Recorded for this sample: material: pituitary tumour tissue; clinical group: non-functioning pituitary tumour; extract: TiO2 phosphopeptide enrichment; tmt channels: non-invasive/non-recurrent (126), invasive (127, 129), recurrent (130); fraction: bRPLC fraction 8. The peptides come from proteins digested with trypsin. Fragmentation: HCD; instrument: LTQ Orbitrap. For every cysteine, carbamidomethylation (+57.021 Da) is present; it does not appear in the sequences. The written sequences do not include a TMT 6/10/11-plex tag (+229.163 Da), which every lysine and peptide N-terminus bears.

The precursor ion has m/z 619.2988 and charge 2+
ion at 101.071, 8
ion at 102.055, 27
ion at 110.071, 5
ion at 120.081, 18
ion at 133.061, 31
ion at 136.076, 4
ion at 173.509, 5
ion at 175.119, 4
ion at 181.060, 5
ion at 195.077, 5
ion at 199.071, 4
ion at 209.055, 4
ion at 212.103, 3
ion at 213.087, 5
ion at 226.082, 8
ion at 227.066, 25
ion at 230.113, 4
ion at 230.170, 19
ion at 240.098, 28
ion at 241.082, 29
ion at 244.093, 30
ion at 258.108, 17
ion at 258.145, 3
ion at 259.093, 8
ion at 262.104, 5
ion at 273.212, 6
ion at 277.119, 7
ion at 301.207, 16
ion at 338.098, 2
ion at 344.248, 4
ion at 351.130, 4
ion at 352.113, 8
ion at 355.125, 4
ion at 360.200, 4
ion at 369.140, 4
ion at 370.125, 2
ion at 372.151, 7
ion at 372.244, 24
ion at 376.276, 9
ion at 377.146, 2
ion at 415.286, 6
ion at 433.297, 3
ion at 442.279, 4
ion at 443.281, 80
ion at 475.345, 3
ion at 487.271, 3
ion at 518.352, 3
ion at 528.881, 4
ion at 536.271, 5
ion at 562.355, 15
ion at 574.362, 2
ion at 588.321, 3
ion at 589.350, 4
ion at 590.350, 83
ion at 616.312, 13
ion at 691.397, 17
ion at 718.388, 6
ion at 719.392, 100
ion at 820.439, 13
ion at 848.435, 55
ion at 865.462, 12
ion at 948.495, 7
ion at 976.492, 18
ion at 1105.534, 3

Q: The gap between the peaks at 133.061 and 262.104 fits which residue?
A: The gap comes to 129.043. The residue that fits is glutamate (E), residue mass 129.043.

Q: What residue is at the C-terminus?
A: Asparagine, symbol N.

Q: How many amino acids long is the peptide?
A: It contains 9 residues.

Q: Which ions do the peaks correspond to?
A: 133.061 -> y1, 262.104 -> y2, 301.207 -> b1, 372.244 -> b2, 443.281 -> b3, 590.350 -> b4, 719.392 -> b5, 848.435 -> b6, 976.492 -> b7, 1105.534 -> b8, 244.093 -> y2-H2O, 372.151 -> y3-H2O, 273.212 -> a1, 344.248 -> a2, 415.286 -> a3, 562.355 -> a4, 691.397 -> a5, 820.439 -> a6, 948.495 -> a7, 230.113 -> internal-EQ-CO, 240.098 -> internal-EQ-H2O, 241.082 -> internal-EE-H2O, 258.108 -> internal-EQ, 259.093 -> internal-EE, 277.119 -> internal-FE, 101.071 -> immonium Q, 102.055 -> immonium E, 120.081 -> immonium F, 230.170 -> intact tag

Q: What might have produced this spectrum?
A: AAAFEEQEN (0.99)

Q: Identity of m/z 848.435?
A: The signal at m/z 848.435 corresponds to b6, namely the first 6 residues (AAAFEE), charge 1+.